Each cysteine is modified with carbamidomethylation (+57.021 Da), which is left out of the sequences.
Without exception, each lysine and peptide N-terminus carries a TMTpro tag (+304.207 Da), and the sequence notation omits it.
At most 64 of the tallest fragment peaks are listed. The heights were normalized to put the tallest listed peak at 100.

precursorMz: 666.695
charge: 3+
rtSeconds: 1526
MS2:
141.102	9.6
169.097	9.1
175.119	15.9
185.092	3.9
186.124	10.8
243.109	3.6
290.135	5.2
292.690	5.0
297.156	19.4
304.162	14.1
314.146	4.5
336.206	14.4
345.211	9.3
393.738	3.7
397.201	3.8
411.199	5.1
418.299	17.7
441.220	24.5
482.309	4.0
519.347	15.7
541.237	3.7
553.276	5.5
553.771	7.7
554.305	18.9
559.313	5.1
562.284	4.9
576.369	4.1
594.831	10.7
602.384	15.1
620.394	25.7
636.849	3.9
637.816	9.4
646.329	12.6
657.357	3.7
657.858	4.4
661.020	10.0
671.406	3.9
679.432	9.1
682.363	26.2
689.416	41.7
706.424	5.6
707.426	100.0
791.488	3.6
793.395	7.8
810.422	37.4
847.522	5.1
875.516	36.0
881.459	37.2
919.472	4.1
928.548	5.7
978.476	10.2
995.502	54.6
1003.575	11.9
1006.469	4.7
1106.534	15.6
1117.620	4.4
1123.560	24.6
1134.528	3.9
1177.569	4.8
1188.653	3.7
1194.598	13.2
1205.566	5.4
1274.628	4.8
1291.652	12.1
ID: LTTSPAQNAQQLHER (99%)
Modified residues: only the fixed ones; Share of listed intensity explained: 86%; Bonds covered: 14 of 14; Source protein: Engulfment and cell motility protein 1 (Elmo1, Q8BPU7); Location: 77-91; Protein's organism: Mus musculus; Measured neutral mass: 1997.063 Da; Order not fixed by the main ion series: none
Annotation: 175.119 y(1) +R | 304.162 y(2) +E | 441.220 y(3) +H | 554.305 y(4) +L | 682.363 y(5) +Q | 810.422 y(6) +Q | 881.459 y(7) +A | 995.502 y(8) +N | 1123.560 y(9) +Q | 562.284 y(9)^2+ | 1194.598 y(10) +A | 1291.652 y(11) +P | 646.329 y(11)^2+ | 418.299 b(1) +L | 519.347 b(2) +T | 620.394 b(3) +T | 707.426 b(4) +S | 875.516 b(6) +PA | 1003.575 b(7) +Q | 1117.620 b(8) +N | 1188.653 b(9) +A | 793.395 y(6)-17 | 397.201 y(6)-17^2+ | 978.476 y(8)-17 | 1106.534 y(9)-17 | 553.276 y(9)-18^2+ | 553.771 y(9)-17^2+ | 1177.569 y(10)-17 | 1274.628 y(11)-17 | 637.816 y(11)-17^2+ | 602.384 b(3)-18 | 689.416 b(4)-18 | 679.432 a(4) | 847.522 a(6) | 661.020 precursor-17^3+ | 141.102 internal PA-28 | 169.097 internal PA | 185.092 internal SP | 243.109 internal QN | 290.135 internal TTS | 297.156 internal PAQ | 314.146 internal AQN | 411.199 internal PAQN

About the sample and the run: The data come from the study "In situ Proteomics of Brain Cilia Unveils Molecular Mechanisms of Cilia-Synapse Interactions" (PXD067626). Sample: Mus musculus. Proteolysis was carried out with trypsin. Fragmentation | HCD.